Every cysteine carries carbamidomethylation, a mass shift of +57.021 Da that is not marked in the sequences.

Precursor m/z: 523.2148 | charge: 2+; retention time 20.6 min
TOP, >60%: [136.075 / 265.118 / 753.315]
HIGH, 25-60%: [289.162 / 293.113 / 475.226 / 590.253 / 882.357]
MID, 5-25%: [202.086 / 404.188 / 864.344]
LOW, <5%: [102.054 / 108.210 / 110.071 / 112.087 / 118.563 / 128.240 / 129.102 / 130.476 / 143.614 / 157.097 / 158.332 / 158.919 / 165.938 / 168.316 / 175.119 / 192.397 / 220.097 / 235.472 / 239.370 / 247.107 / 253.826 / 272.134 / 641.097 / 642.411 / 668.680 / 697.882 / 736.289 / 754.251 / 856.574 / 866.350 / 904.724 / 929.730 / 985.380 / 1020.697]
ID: YEYDADNR - 0.99
Modifications: none | Chemical formula: C44H60N12O18 | Theoretical neutral mass: 1044.4149 Da | Cleavages seen: 7 of 7 | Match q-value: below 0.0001 | From protein: YD repeat protein (Fjoh_0606, A5FMC0) | Organism: Flavobacterium johnsoniae
Fragment ions:
102.054  imm(E)
112.087  imm(R-NH3)
136.075  imm(Y)
175.119  y1
265.118  a2
272.134  y2-NH3
289.162  y2
293.113  b2
404.188  y3
475.226  y4
590.253  y5
736.289  y6-NH3
753.315  y6
864.344  y7-H2O
882.357  y7

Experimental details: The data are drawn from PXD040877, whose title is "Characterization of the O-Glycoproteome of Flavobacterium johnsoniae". Sample: Flavobacterium johnsoniae UW101. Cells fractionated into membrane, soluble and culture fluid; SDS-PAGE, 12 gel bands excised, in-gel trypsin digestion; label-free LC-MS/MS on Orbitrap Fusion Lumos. The sample: strain: UW101; extract: SDS-PAGE gel bands, trypsin digest. The peptides come from proteins digested with trypsin. For these measurements the instrument was Orbitrap Fusion Lumos.